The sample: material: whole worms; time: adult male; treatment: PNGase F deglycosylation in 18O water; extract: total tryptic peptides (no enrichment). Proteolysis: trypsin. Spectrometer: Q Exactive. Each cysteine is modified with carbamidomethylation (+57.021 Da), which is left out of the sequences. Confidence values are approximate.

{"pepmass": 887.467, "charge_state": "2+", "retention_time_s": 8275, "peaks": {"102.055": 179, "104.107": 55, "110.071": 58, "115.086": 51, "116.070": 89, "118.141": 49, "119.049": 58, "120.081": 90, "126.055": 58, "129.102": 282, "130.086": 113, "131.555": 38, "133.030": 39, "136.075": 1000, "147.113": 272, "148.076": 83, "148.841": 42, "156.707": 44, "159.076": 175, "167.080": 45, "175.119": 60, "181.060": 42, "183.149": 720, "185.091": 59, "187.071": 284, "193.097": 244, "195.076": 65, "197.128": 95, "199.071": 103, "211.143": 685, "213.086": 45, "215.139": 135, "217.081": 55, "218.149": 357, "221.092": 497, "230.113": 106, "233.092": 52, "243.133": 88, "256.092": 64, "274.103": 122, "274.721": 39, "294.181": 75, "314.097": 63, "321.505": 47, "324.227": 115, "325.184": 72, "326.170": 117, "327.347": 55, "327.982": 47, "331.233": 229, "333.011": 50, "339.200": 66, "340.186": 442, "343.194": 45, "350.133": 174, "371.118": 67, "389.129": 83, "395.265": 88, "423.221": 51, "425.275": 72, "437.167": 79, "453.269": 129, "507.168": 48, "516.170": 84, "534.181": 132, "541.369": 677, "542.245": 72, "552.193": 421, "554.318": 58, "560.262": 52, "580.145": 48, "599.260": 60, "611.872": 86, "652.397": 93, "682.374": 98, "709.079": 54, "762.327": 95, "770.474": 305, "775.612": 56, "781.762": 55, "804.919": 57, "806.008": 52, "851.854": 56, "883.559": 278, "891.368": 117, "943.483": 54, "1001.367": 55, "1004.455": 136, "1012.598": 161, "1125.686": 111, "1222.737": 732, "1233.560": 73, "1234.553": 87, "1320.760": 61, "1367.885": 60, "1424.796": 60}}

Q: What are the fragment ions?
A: imm. E 102.055; y1-18 129.102; y1-17 130.086; imm. Y 136.075; y1 147.113; internal GE-28 159.076; internal PL-28 183.149; internal DP-28 185.091; internal GE 187.071; a2 193.097; internal IT-18 197.128; internal ES-18 199.071; internal PL 211.143; internal DP 213.086; internal IT 215.139; internal ES 217.081; y2 218.149; b2 221.092; internal TQ 230.113; internal LE 243.133; internal GES-18 256.092; internal GES 274.103; internal PII 324.227; internal ITQ-18 325.184; internal DPL 326.170; y3 331.233; internal QPI 339.200; internal PLE 340.186; internal ITQ 343.194; b3 350.133; internal GESD 389.129; internal PIIA 395.265; b4 437.167; internal PLEI 453.269; b5-18 534.181; y5 541.369; b5 552.193; internal PLEIT 554.318; y11^2 611.872; y6-17 652.397; internal PLEITQ 682.374; b7 762.327; y7 770.474; y8 883.559; b8 891.368; b9 1004.455; y9 1012.598; y10 1125.686; y11 1222.737; b11 1233.560; b11 iso1 1234.553; y13 1424.796

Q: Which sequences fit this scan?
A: YGESDPLEITQPIIAK
Match confidence: confident

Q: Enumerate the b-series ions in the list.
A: b2, b3, b4, b5, b7, b8, b9 and b11.

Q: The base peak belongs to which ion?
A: That peak, m/z 136.075, is imm. Y: the immonium ion of tyrosine.